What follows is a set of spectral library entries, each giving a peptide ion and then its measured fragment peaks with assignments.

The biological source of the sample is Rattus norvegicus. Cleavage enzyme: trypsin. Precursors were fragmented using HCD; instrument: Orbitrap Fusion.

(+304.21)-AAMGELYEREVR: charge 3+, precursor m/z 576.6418
m/z 136.076, abundance 0.216, id imm Y
m/z 142.098, abundance 0.055
m/z 147.089, abundance 0.058
m/z 148.092, abundance 0.074
m/z 157.109, abundance 0.061, id y1-H2O
m/z 158.093, abundance 0.154, id y1-NH3
m/z 175.119, abundance 0.804, id y1
m/z 176.087, abundance 0.099
m/z 187.072, abundance 0.071, id int GE
m/z 191.134, abundance 0.081
m/z 218.126, abundance 0.087
m/z 219.129, abundance 0.128
m/z 230.171, abundance 0.120
m/z 247.124, abundance 0.084
m/z 249.160, abundance 0.051
m/z 257.161, abundance 0.070, id y2-NH3
m/z 262.172, abundance 0.089
m/z 274.188, abundance 1.000, id y2
m/z 280.169, abundance 0.136, id y4++
m/z 290.167, abundance 0.056
m/z 305.215, abundance 0.112, id intact tag
m/z 345.209, abundance 0.054
m/z 348.257, abundance 0.054, id a1
m/z 350.737, abundance 0.059
m/z 373.248, abundance 0.069
m/z 376.252, abundance 0.216, id b1
m/z 385.220, abundance 0.078, id y3-H2O
m/z 403.230, abundance 0.167, id y3
m/z 420.242, abundance 0.053
m/z 433.273, abundance 0.073
m/z 447.289, abundance 0.313, id b2
m/z 451.321, abundance 0.064
m/z 482.765, abundance 0.191, id y7++
m/z 542.305, abundance 0.122, id y4-NH3
m/z 547.317, abundance 0.075
m/z 559.332, abundance 0.064, id y4
m/z 578.330, abundance 0.139, id b3
m/z 635.351, abundance 0.183, id b4
m/z 663.347, abundance 0.120, id b9++
m/z 671.348, abundance 0.132, id y5-NH3
m/z 676.835, abundance 0.065, id y11++
m/z 713.870, abundance 0.069
m/z 714.415, abundance 0.076
m/z 715.419, abundance 0.118
m/z 736.400, abundance 0.062, id a5
m/z 764.394, abundance 0.280, id b5
m/z 775.428, abundance 0.092
m/z 776.430, abundance 0.114
m/z 777.385, abundance 0.095
m/z 785.395, abundance 0.126
m/z 785.897, abundance 0.429
m/z 791.406, abundance 0.100
m/z 834.411, abundance 0.170, id y6-NH3
m/z 877.479, abundance 0.062, id b6
m/z 947.495, abundance 0.100, id y7-NH3
m/z 1090.554, abundance 0.113
m/z 1133.560, abundance 0.131, id y9-NH3
m/z 1221.594, abundance 0.055
m/z 1264.601, abundance 0.070, id y10-NH3
m/z 1268.608, abundance 0.053
m/z 1269.609, abundance 0.115
m/z 1297.605, abundance 0.102
m/z 1335.637, abundance 0.085, id y11-NH3
m/z 1368.682, abundance 0.055
Confidence: confident, 99%

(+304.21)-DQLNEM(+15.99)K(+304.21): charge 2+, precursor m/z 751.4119
m/z 173.150, abundance 0.044
m/z 179.170, abundance 0.059
m/z 212.346, abundance 0.078
m/z 212.356, abundance 0.104
m/z 212.373, abundance 0.042
m/z 212.381, abundance 0.060
m/z 212.387, abundance 0.170
m/z 212.393, abundance 0.105
m/z 230.170, abundance 0.339
m/z 232.177, abundance 0.086
m/z 233.180, abundance 0.186
m/z 244.093, abundance 0.043
m/z 276.216, abundance 0.098
m/z 301.568, abundance 0.053
m/z 305.214, abundance 0.320, id intact tag
m/z 322.241, abundance 0.073
m/z 323.225, abundance 0.068
m/z 348.256, abundance 0.128
m/z 376.288, abundance 0.089
m/z 388.288, abundance 0.147
m/z 405.278, abundance 0.043
m/z 420.241, abundance 1.000, id b1
m/z 433.273, abundance 0.180
m/z 437.267, abundance 0.052
m/z 451.320, abundance 0.428, id y1
m/z 520.305, abundance 0.125, id a2
m/z 534.357, abundance 0.416, id y2-CH4SO
m/z 548.300, abundance 0.558, id b2
m/z 598.354, abundance 0.053, id y2
m/z 633.389, abundance 0.163, id a3
m/z 645.389, abundance 0.064
m/z 661.384, abundance 0.312, id b3
m/z 663.399, abundance 0.183, id y3-CH4SO
m/z 676.394, abundance 0.045
m/z 711.399, abundance 0.042
m/z 719.413, abundance 0.457, id parent-CH4SO++
m/z 734.378, abundance 0.095
m/z 747.430, abundance 0.062, id a4
m/z 760.414, abundance 0.040
m/z 775.427, abundance 0.417, id b4
m/z 777.442, abundance 0.290, id y4-CH4SO
m/z 841.435, abundance 0.050, id y4
m/z 876.474, abundance 0.132, id a5
m/z 890.526, abundance 0.117, id y5-CH4SO
m/z 904.469, abundance 0.363, id b5
m/z 981.479, abundance 0.121
m/z 987.506, abundance 0.155, id b6-CH4SO
m/z 1001.558, abundance 0.125
m/z 1005.515, abundance 0.046
m/z 1018.585, abundance 0.124, id y6-CH4SO
m/z 1048.523, abundance 0.069
m/z 1127.576, abundance 0.037
m/z 1133.612, abundance 0.077
m/z 1205.646, abundance 0.041
m/z 1208.654, abundance 0.052
m/z 1259.661, abundance 0.061
m/z 1260.657, abundance 0.066
m/z 1262.666, abundance 0.044
m/z 1265.677, abundance 0.082
m/z 1276.682, abundance 0.130
m/z 1277.682, abundance 0.307
m/z 1280.691, abundance 0.148
m/z 1281.697, abundance 0.183
m/z 1282.700, abundance 0.314
Confidence: confident, 99%

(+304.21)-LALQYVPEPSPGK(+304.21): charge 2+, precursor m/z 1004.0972
m/z 136.076, abundance 0.018, id imm Y
m/z 158.093, abundance 0.017
m/z 199.108, abundance 0.025, id int PE-CO
m/z 211.144, abundance 0.019
m/z 212.669, abundance 0.051
m/z 212.676, abundance 0.138
m/z 227.103, abundance 0.041, id int PE
m/z 230.170, abundance 0.122
m/z 233.180, abundance 0.029
m/z 242.150, abundance 0.040, id int LQ
m/z 244.129, abundance 0.056
m/z 303.200, abundance 0.018
m/z 304.230, abundance 0.030
m/z 305.214, abundance 0.241, id intact tag
m/z 313.187, abundance 0.040, id int ALQ
m/z 322.241, abundance 0.016
m/z 376.231, abundance 0.045
m/z 388.288, abundance 0.055
m/z 390.303, abundance 0.214, id a1
m/z 391.197, abundance 0.017, id int QYV
m/z 393.177, abundance 0.022
m/z 417.295, abundance 0.034
m/z 418.298, abundance 0.681, id b1
m/z 449.269, abundance 0.021
m/z 451.320, abundance 0.226, id y1
m/z 461.340, abundance 0.029, id a2
m/z 476.251, abundance 0.021, id int ALQY
m/z 488.332, abundance 0.029
m/z 489.335, abundance 0.675, id b2
m/z 508.341, abundance 0.064, id y2
m/z 548.373, abundance 0.044
m/z 560.317, abundance 0.021
m/z 574.425, abundance 0.078, id a3
m/z 587.383, abundance 0.029, id y3-H2O
m/z 601.415, abundance 0.016
m/z 602.419, abundance 0.406, id b3
m/z 604.391, abundance 0.035
m/z 605.394, abundance 1.000, id y3
m/z 619.446, abundance 0.121
m/z 620.321, abundance 0.019
m/z 631.352, abundance 0.025
m/z 633.336, abundance 0.023
m/z 692.426, abundance 0.093, id y4
m/z 702.410, abundance 0.064
m/z 702.483, abundance 0.091, id a4
m/z 729.474, abundance 0.026
m/z 730.478, abundance 0.688, id b4
m/z 771.467, abundance 0.043, id y5-H2O
m/z 786.410, abundance 0.025
m/z 789.479, abundance 0.648, id y5
m/z 849.550, abundance 0.043
m/z 859.451, abundance 0.021
m/z 865.547, abundance 0.193, id a5
m/z 892.542, abundance 0.017
m/z 893.541, abundance 0.447, id b5
m/z 900.509, abundance 0.055, id y6-H2O
m/z 918.521, abundance 0.019, id y6
m/z 964.614, abundance 0.050, id a6
m/z 979.552, abundance 0.032
m/z 992.609, abundance 0.152, id b6
m/z 995.500, abundance 0.017
m/z 1014.573, abundance 0.024
m/z 1015.574, abundance 0.292, id y7
m/z 1114.639, abundance 0.041, id y8
Confidence: probable, 90%

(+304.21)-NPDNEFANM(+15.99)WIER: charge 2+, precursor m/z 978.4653
m/z 120.081, abundance 0.103, id imm F
m/z 138.055, abundance 0.061
m/z 159.092, abundance 0.143, id imm W
m/z 175.119, abundance 0.408, id y1
m/z 181.097, abundance 0.087
m/z 213.087, abundance 0.074
m/z 230.170, abundance 0.188
m/z 232.176, abundance 0.071
m/z 233.180, abundance 0.151
m/z 245.095, abundance 0.160
m/z 248.194, abundance 0.062
m/z 269.124, abundance 0.069
m/z 284.124, abundance 0.074
m/z 304.230, abundance 0.078
m/z 305.214, abundance 0.340, id intact tag
m/z 323.225, abundance 0.084
m/z 327.130, abundance 0.110, id int PDN
m/z 346.176, abundance 0.068
m/z 348.256, abundance 0.068
m/z 355.161, abundance 0.112
m/z 362.235, abundance 0.061
m/z 372.187, abundance 0.350
m/z 374.235, abundance 0.119
m/z 391.262, abundance 0.472, id a1
m/z 406.262, abundance 0.075
m/z 410.173, abundance 0.159
m/z 417.245, abundance 0.087, id y3
m/z 419.257, abundance 1.000, id b1
m/z 420.241, abundance 0.130
m/z 451.319, abundance 0.224
m/z 505.329, abundance 0.079
m/z 580.742, abundance 0.067
m/z 585.228, abundance 0.068
m/z 586.297, abundance 0.177, id y4-NH3
m/z 603.324, abundance 0.180, id y4
m/z 618.414, abundance 0.063
m/z 631.335, abundance 0.227, id b3
m/z 686.361, abundance 0.081, id y5-CH4SO
m/z 717.376, abundance 0.069
m/z 722.376, abundance 0.152
m/z 745.380, abundance 0.100, id b4
m/z 783.379, abundance 0.066
m/z 800.404, abundance 0.083, id y6-CH4SO
m/z 821.404, abundance 0.066
m/z 857.685, abundance 0.061
m/z 871.439, abundance 0.112, id y7-CH4SO
m/z 874.420, abundance 0.122, id b5
m/z 946.462, abundance 0.108, id parent-CH4SO++
m/z 1006.482, abundance 0.073
m/z 1018.510, abundance 0.243, id y8-CH4SO
m/z 1021.488, abundance 0.075, id b6
m/z 1092.523, abundance 0.144, id b7
m/z 1206.569, abundance 0.093, id b8
m/z 1245.565, abundance 0.071
m/z 1261.514, abundance 0.078
m/z 1261.593, abundance 0.624, id y10-CH4SO
m/z 1473.675, abundance 0.490, id y12-CH4SO
m/z 1713.766, abundance 0.085
m/z 1714.761, abundance 0.132
m/z 1719.776, abundance 0.090
m/z 1730.784, abundance 0.121
m/z 1731.788, abundance 0.343
m/z 1735.798, abundance 0.134
m/z 1736.798, abundance 0.210
Confidence: confident, 99%

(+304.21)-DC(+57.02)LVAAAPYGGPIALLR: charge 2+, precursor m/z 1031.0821
m/z 136.076, abundance 0.083, id imm Y
m/z 175.119, abundance 0.467, id y1
m/z 183.149, abundance 0.159, id int PI-CO
m/z 211.144, abundance 0.075, id int PI
m/z 230.170, abundance 0.191
m/z 233.129, abundance 0.108
m/z 233.180, abundance 0.071
m/z 282.181, abundance 0.076, id int PIA
m/z 288.203, abundance 0.064, id y2
m/z 297.192, abundance 0.105
m/z 305.214, abundance 0.186, id intact tag
m/z 318.145, abundance 0.071, id int PYG
m/z 375.166, abundance 0.142, id int PYGG
m/z 395.266, abundance 0.076, id int PIAL
m/z 396.224, abundance 0.090
m/z 404.283, abundance 0.121
m/z 420.242, abundance 1.000, id b1
m/z 432.234, abundance 0.076
m/z 451.319, abundance 0.136
m/z 472.325, abundance 0.128, id y4
m/z 489.263, abundance 0.157
m/z 509.308, abundance 0.082
m/z 514.266, abundance 0.062
m/z 552.278, abundance 0.275, id a2
m/z 557.309, abundance 0.188
m/z 560.374, abundance 0.088
m/z 580.273, abundance 0.726, id b2
m/z 585.303, abundance 0.197, id int PYGGPI
m/z 602.347, abundance 0.138
m/z 628.345, abundance 0.114
m/z 656.341, abundance 0.203
m/z 665.362, abundance 0.581, id a3
m/z 682.461, abundance 0.118, id y6
m/z 693.357, abundance 0.987, id b3
m/z 721.143, abundance 0.135
m/z 727.376, abundance 0.088
m/z 741.429, abundance 0.062
m/z 764.430, abundance 0.258, id a4
m/z 769.424, abundance 0.143
m/z 774.413, abundance 0.067, id b4-H2O
m/z 779.478, abundance 0.065, id y8-NH3
m/z 792.425, abundance 0.774, id b4
m/z 796.503, abundance 0.139, id y8
m/z 835.466, abundance 0.062, id a5
m/z 840.460, abundance 0.066
m/z 863.462, abundance 0.597, id b5
m/z 934.500, abundance 0.444, id b6
m/z 959.565, abundance 0.071, id y9
m/z 1005.538, abundance 0.446, id b7
m/z 1039.591, abundance 0.105, id y10-NH3
m/z 1056.621, abundance 0.924, id y10
m/z 1110.633, abundance 0.059, id y11-NH3
m/z 1127.657, abundance 0.439, id y11
m/z 1198.696, abundance 0.509, id y12
m/z 1269.730, abundance 0.525, id y13
m/z 1368.805, abundance 0.227, id y14
m/z 1481.880, abundance 0.141, id y15
m/z 1641.917, abundance 0.545, id y16
m/z 1831.986, abundance 0.063
m/z 1882.987, abundance 0.059
m/z 1886.995, abundance 0.099
m/z 1900.006, abundance 0.155
m/z 1901.016, abundance 0.367
m/z 1905.030, abundance 0.431
Confidence: confident, 99%